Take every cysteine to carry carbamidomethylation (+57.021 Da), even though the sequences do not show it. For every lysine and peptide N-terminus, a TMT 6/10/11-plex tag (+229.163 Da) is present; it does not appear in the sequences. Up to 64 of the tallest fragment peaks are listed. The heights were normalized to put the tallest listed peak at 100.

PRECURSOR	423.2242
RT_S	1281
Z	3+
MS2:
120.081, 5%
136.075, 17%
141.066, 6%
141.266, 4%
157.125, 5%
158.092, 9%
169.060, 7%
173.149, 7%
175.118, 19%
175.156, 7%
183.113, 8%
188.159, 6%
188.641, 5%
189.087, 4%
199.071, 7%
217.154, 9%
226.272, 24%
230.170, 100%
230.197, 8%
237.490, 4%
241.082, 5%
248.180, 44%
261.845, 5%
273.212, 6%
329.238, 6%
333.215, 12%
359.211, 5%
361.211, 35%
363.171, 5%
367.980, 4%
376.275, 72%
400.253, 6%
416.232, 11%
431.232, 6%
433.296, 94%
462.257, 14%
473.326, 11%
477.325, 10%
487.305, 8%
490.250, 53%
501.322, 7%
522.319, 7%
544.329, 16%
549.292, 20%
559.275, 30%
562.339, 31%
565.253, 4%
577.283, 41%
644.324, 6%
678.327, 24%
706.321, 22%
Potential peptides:
1) MESEEGK: very likely
Modified residues: only the fixed ones
Chemical formula: C47[13C]8H92N10[15N]2O19S
Error: -1.9 ppm
Organism: Homo sapiens
Order not fixed by the main ion series: none
Marked peaks: 188.641 [y1++] | 217.154 [y2++] | 230.170 [intact tag] | 333.215 [a1] | 361.211 [b1] | 376.275 [y1] | 433.296 [y2] | 462.257 [a2] | 490.250 [b2] | 544.329 [y3-H2O] | 549.292 [a3] | 559.275 [b3-H2O] | 562.339 [y3] | 577.283 [b3] | 678.327 [a4] | 706.321 [b4]

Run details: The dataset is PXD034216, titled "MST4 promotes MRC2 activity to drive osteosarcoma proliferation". The sample under study is from Homo sapiens. Recorded for this sample: strain: SaOS-2; material: osteosarcoma cells; tmt mix: MST4 overexpression and empty vector control, three replicates each. enzyme=trypsin. Instrument = Orbitrap Fusion; fragmentation = HCD.